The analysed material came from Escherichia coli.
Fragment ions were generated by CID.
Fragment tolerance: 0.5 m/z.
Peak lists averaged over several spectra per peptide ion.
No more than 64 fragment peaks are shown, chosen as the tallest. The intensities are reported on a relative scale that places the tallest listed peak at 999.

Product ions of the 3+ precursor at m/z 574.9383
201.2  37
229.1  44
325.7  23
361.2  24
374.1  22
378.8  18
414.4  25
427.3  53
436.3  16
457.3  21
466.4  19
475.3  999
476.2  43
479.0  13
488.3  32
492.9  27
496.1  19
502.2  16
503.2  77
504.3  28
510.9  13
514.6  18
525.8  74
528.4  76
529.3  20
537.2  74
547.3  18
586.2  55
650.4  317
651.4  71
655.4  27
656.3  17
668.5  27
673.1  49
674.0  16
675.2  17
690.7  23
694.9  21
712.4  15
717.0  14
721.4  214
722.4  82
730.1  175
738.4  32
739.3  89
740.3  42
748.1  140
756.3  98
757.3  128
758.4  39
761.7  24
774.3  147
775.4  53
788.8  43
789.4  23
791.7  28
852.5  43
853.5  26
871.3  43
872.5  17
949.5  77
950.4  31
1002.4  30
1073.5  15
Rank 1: DLNNESTPMAFENIK
Certainty: confident, 99%
Competing matches: none
PTMs: none; Molecular formula: C73H115N19O27S; Calculated monoisotopic mass: 1721.7931 Da; Explained intensity: 75%; Bonds covered: 10 of 14; Protein match: Uncharacterized lipoprotein YdcL (ydcL, P64451); Species: Escherichia coli; Order not shown by the fragments: D1-L2, E12-I14
What each peak is:
m/z 201.2: a2
m/z 229.1: b2
m/z 325.7: y5 2+
m/z 361.2: y6 2+
m/z 457.3: b4
m/z 475.3: y8 2+
m/z 503.2: y4
m/z 504.3: y4 iso1
m/z 525.8: y9 2+
m/z 537.2: b10 2+
m/z 586.2: b5
m/z 650.4: y5
m/z 651.4: y5 iso1
m/z 721.4: y6
m/z 722.4: y6 iso1
m/z 739.3: y13-NH3 2+ or y13-H2O 2+
m/z 748.1: y13 2+
m/z 756.3: b7-H2O
m/z 757.3: b7-NH3
m/z 758.4: b7-NH3 iso1
m/z 774.3: b7
m/z 775.4: b7 iso1
m/z 788.8: b14 2+
m/z 852.5: y7
m/z 853.5: y7 iso1
m/z 871.3: b8
m/z 949.5: y8
m/z 950.4: y8 iso1
m/z 1002.4: b9